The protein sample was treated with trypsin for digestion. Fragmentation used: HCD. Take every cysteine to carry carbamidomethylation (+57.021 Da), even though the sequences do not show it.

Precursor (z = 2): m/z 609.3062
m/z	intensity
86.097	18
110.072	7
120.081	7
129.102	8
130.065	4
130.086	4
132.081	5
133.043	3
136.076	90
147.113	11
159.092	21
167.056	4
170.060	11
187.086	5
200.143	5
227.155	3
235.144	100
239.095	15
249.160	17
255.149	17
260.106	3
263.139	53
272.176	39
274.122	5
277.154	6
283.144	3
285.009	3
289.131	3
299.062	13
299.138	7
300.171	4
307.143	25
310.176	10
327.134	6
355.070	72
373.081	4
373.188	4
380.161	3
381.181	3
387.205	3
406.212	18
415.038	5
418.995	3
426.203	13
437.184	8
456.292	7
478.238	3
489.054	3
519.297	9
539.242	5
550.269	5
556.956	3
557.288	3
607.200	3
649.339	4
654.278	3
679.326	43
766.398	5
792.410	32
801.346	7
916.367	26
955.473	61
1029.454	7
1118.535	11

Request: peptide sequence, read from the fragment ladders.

Precursor m/z 609.3062, charge 2+, neutral mass 1216.598 Da.

Series: y; read from: C-terminus; start: water plus a proton (19.018):
y1 147.113: +128.095 = K
y2 307.143: +160.030 = C(+57.02)
y3 406.212: +99.069 = V
y4 519.297: +113.085 = L/I
y5 679.326: +160.029 = C(+57.02)
y6 792.410: +113.084 = L/I
y7 955.473: +163.063 = Y
y8 1118.535: +163.062 = Y
From the last y ion to the whole peptide (MH+): 99.07 = V

From the N-terminus, the b series, with one proton (1.007) as its origin:
b2 263.139: +262.132 = a gap that could be V + Y
b3 426.203: +163.064 = Y

The match is VYYICIVCK (calculated mass 1216.598 Da). The ladders do not distinguish L from I.

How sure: 0.99
Fragment ions: [(147.113, "y(1)"), (307.143, "y(2)"), (406.212, "y(3)"), (519.297, "y(4)"), (679.326, "y(5)"), (792.410, "y(6)"), (955.473, "y(7)"), (478.238, "y(7)++"), (1118.535, "y(8)"), (263.139, "b(2)"), (426.203, "b(3)"), (129.102, "y(1)-H2O"), (130.086, "y(1)-NH3"), (289.131, "y(2)-H2O"), (235.144, "a(2)"), (249.160, "int(YI-CO)"), (260.106, "int(VC)"), (274.122, "int(IC)"), (277.154, "int(YI)"), (299.138, "int(YY-CO)"), (327.134, "int(YY)"), (373.188, "int(CIV)"), (387.205, "int(ICI)"), (437.184, "int(YIC)"), (550.269, "int(YICI)"), (86.097, "imm(L/I)"), (133.043, "imm(C(cam))"), (136.076, "imm(Y)")]